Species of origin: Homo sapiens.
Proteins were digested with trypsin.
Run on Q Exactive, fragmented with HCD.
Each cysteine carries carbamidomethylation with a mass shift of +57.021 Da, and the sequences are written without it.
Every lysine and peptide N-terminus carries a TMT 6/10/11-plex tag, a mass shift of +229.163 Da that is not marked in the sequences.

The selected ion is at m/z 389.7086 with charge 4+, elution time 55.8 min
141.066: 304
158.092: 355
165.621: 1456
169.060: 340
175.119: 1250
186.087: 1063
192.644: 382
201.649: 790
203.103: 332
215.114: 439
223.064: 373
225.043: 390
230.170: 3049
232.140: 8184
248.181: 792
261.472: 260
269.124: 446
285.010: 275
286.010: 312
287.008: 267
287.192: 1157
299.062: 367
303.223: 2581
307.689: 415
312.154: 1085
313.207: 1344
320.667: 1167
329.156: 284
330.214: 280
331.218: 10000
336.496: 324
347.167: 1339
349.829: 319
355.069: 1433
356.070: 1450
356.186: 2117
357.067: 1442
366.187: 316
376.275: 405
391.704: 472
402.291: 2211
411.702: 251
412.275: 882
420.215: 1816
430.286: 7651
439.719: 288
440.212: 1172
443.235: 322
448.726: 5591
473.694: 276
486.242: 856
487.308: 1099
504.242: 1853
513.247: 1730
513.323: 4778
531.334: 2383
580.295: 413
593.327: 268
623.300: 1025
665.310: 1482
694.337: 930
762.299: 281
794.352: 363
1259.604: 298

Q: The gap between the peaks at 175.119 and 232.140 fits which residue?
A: Between the peaks lies a gap of 57.021, matching glycine (G), for which the residue mass is 57.021.

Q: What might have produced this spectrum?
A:
1. TVTEGGAAHRDGR	99%

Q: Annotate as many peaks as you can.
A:
| m/z | ion |
|---|---|
| 158.092 | y1-NH3+ |
| 175.119 | y1+ |
| 186.087 | int. GGA |
| 215.114 | y2-NH3+ |
| 230.170 | cleaved tag |
| 232.140 | y2+ |
| 261.472 | y7+++ |
| 303.223 | a1+ |
| 312.154 | y5-NH3++ |
| 320.667 | y5++ |
| 329.156 | y3-H2O+ |
| 331.218 | b1+ |
| 347.167 | y3+ |
| 356.186 | y6++ |
| 391.704 | y7++ |
| 402.291 | a2+ |
| 411.702 | y8-NH3++ |
| 412.275 | b2-H2O+ |
| 420.215 | y8++ |
| 430.286 | b2+ |
| 439.719 | y9-H2O++ |
| 440.212 | y9-NH3++ |
| 448.726 | y9++ |
| 486.242 | y4-NH3+ |
| 504.242 | y10-H2O++ |
| 513.247 | y10++ |
| 513.323 | b3-H2O+ |
| 531.334 | b3+ |
| 623.300 | y5-NH3+ |
| 694.337 | y6-NH3+ |

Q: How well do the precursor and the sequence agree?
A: Since the calculated m/z is 389.7089, the error works out to -0.8 ppm.

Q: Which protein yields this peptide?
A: Neurabin-2 (PPP1R9B, Q96SB3), residues 530 to 542.